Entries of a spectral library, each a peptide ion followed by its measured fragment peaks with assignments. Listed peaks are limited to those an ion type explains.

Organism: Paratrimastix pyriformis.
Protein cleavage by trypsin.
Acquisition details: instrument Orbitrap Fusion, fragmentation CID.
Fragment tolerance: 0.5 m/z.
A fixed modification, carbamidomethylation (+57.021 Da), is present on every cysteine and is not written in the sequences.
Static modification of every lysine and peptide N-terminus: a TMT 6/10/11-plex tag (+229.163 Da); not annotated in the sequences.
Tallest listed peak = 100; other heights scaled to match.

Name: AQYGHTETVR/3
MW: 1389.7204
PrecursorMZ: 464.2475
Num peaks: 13
371.85 4 y6++
375.26 3 y3
393.89 9 b5++
429.32 4 b2
430.44 2 b2 isotope
444.30 8 b6++
458.43 100 prec-H2O+++
504.32 5 y4
505.32 2 y4 isotope
605.33 12 y5
606.30 4 y5 isotope
649.34 8 b4
650.31 3 b4 isotope
Conf.: 99%

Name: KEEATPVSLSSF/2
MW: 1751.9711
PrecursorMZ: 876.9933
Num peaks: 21
540.29 4 y5
587.45 6 b1
607.30 69 b7++
650.90 90 b8++
698.42 100 b2-H2O
707.43 63 b9++
716.42 10 b2
736.48 48 y7
750.90 94 b10++
794.40 34 b11++
837.37 7 y8
845.34 20 b3
867.96 30 prec-H2O++
916.58 18 b4
989.66 6 a5
999.67 13 b5-H2O
1017.76 85 b5
1213.88 36 b7
1282.97 4 b8-H2O
1300.83 10 b8
1413.94 6 b9
Conf.: 99%

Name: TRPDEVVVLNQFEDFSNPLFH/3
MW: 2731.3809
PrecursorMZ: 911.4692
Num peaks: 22
350.28 24 b4++
487.29 17 b2
513.53 73 y4
563.49 98 b8++
620.00 92 b9++
627.34 16 y5
714.35 20 y6
740.97 99 b11++
814.80 72 b12++
861.42 35 y7
879.44 77 b13++
936.72 92 b14++
976.43 20 y8
1053.51 35 b16++
1105.62 31 y9
1106.66 19 y9 isotope
1110.54 62 b17++
1125.74 29 b8
1216.11 100 b19++
1252.75 34 y10
1253.58 29 y10 isotope
1494.86 17 y12
Conf.: 99%

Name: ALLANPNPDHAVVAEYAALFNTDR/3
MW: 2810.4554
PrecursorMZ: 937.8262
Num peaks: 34
414.37 8 b2
505.35 8 y4
598.38 10 b4
636.88 36 b10++
652.37 20 y5
672.59 100 b11++
712.47 40 b5
713.56 24 b5 isotope
722.05 93 b12++
765.35 18 y6
771.45 59 b13++
807.03 26 b14++
836.38 23 y7
837.44 13 y7 isotope
871.55 51 b15++
907.40 22 y8
908.27 12 y8 isotope
923.44 23 b7
924.61 15 b7 isotope
952.87 9 b16++
988.40 22 b17++
1024.24 38 b18++
1070.48 17 y9
1071.50 12 y9 isotope
1080.88 25 b19++
1135.72 23 b9
1136.70 11 b9 isotope
1199.61 23 y10
1270.65 41 y11
1271.69 30 y11 isotope
1369.82 38 y12
1370.68 25 y12 isotope
1468.87 18 y13
1539.86 8 y14
Conf.: 99%